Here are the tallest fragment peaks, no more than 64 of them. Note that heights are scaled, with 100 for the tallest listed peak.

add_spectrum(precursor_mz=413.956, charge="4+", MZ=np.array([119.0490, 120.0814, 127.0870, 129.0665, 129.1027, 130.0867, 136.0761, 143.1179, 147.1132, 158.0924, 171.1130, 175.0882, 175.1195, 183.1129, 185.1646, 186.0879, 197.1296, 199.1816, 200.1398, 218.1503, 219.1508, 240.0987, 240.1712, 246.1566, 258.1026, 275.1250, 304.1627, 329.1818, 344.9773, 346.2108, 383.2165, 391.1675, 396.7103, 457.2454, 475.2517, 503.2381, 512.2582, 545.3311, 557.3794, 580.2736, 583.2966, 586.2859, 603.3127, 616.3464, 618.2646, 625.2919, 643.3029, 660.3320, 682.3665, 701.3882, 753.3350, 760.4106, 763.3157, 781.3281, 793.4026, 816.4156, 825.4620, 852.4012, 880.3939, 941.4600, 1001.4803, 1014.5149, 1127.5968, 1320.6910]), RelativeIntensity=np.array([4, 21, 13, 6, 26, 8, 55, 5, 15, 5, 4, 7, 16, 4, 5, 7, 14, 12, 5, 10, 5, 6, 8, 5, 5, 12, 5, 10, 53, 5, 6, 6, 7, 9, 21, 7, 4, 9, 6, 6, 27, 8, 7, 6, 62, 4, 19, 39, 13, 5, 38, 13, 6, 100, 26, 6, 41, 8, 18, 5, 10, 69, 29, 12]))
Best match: HHLDDYVIGQEQAK
Conf.: secure, 99%
Mods: none
Chemical formula: C72H109N21O24
Calculated monoisotopic mass: 1651.7954 Da
Share of listed intensity explained: 51%
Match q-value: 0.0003
Taxon: Enterobacter cloacae
Precursor neutral mass: 1651.795 Da
Residues whose order the peaks leave open: L3-D4
Marked peaks:
147.1132 → y1
218.1503 → y2
346.2108 → y3
475.2517 → y4
603.3127 → y5
660.3320 → y6
275.1250 → b2
503.2381 → b4
618.2646 → b5
781.3281 → b6
391.1675 → b6++
880.3939 → b7
129.1027 → y1-H2O
130.0867 → y1-NH3
200.1398 → y2-H2O
329.1818 → y3-NH3
457.2454 → y4-H2O
586.2859 → y5-NH3
643.3029 → y6-NH3
763.3157 → b6-H2O
753.3350 → a6
852.4012 → a7
143.1179 → IG-CO internal
158.0924 → GQ-CO internal
171.1130 → IG internal
186.0879 → GQ internal
136.0761 → immonium Y

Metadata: The sample material stems from Enterobacter cloacae. Experimental condition: strain: ATCC 23355; material: cell lysate; extract: streptavidin enrichment of click-labelled proteins. The digest was prepared with trypsin. The mass spectrometer was Q Exactive Plus. Fragment m/z values are singly charged equivalents where a charge could be assigned, and as recorded otherwise.